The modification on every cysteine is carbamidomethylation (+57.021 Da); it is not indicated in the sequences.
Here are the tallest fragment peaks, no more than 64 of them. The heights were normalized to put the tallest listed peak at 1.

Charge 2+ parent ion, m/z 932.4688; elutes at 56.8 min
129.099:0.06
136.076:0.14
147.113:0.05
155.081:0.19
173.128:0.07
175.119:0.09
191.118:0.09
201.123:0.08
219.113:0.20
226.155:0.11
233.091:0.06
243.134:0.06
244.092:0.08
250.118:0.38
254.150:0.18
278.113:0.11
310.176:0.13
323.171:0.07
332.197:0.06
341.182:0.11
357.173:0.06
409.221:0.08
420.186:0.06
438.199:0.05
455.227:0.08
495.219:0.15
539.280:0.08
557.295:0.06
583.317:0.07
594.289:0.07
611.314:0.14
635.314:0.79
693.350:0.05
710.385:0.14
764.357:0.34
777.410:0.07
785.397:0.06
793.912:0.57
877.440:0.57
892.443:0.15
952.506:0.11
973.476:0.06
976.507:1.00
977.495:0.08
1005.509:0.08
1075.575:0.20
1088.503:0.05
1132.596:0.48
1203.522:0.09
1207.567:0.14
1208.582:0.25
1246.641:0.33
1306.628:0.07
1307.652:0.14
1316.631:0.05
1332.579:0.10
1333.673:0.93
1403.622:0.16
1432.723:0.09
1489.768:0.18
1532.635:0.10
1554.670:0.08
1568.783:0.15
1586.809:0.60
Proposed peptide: NYPGVSNGVVLEPEAYR
Match probability: 99%
Modifications: none
Elemental formula: C83H126N22O27
Theoretical neutral mass: 1862.9163 Da
Intensity explained: 65%
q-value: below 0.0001
Protein's organism: Sordaria macrospora
Matched peaks: 175.119 (y1) | 409.221 (y3) | 635.314 (y5) | 764.357 (y6) | 877.440 (y7) | 976.507 (y8) | 1075.575 (y9) | 1132.596 (y10) | 1246.641 (y11) | 1333.673 (y12) | 1489.768 (y14) | 1586.809 (y15) | 793.912 (y15++) | 278.113 (b2) | 785.397 (y15-NH3++) | 250.118 (a2) | 155.081 (int PG) | 243.134 (int LE) | 254.150 (int PGV) | 341.182 (int PGVS) | 455.227 (int PGVSN) | 136.076 (imm. Y)

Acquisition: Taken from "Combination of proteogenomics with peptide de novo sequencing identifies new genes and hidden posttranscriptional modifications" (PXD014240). The sample was taken from Sordaria macrospora. Experimental condition: strain: R19027 (wild type); genotype: wild type; genome: PRJNA391581; material: mycelium; time: 7 days; medium: BMM liquid medium; method: trypsin digestion, pH 8. Proteins were cut into peptides with trypsin.